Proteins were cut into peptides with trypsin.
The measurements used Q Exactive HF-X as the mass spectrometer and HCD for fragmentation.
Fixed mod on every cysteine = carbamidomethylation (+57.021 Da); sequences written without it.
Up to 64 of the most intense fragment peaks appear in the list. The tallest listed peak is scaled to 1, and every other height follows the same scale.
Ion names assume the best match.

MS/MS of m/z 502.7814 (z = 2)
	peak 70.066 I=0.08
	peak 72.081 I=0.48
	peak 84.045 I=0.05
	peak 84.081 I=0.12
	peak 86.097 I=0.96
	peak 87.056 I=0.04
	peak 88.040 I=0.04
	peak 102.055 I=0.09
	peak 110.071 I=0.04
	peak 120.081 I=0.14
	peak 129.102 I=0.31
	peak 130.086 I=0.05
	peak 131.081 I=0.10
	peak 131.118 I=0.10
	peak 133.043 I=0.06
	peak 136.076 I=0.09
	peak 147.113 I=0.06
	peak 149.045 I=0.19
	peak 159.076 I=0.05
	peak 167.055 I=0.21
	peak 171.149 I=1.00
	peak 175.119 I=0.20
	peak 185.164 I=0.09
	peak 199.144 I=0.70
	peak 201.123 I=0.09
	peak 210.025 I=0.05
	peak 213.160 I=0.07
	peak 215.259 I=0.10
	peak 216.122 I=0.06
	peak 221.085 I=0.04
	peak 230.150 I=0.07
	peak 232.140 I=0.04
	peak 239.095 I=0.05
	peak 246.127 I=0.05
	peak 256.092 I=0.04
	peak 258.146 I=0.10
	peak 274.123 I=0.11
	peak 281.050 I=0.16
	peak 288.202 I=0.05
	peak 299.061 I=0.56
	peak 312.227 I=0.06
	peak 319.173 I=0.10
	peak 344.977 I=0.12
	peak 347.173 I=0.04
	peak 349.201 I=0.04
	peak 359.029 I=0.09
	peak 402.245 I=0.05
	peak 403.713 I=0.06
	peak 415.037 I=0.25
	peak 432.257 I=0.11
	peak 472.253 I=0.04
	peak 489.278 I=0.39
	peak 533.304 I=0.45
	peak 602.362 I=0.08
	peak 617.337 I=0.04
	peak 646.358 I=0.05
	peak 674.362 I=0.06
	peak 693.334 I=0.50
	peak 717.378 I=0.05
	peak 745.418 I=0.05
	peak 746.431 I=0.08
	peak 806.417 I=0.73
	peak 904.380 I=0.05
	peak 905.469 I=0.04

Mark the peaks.
175.119: y1 +R, 232.140: y2 +G, 319.173: y3 +S, 432.257: y4 +I, 533.304: y5 +T, 693.334: y6 +C, 347.173: y6++, 806.417: y7 +L, 403.713: y7++, 199.144: b2 +VV, 312.227: b3 +L, 472.253: b4 +C, 258.146: y5-H2O++, 171.149: a2, 185.164: internal VL-CO, 201.123: internal IS, 213.160: internal VL, 246.127: internal LC-CO, 274.123: internal LC, 72.081: imm(V), 86.097: imm(L/I), 133.043: imm(C(cam))

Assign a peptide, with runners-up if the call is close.
VVLCTISGR (0.99)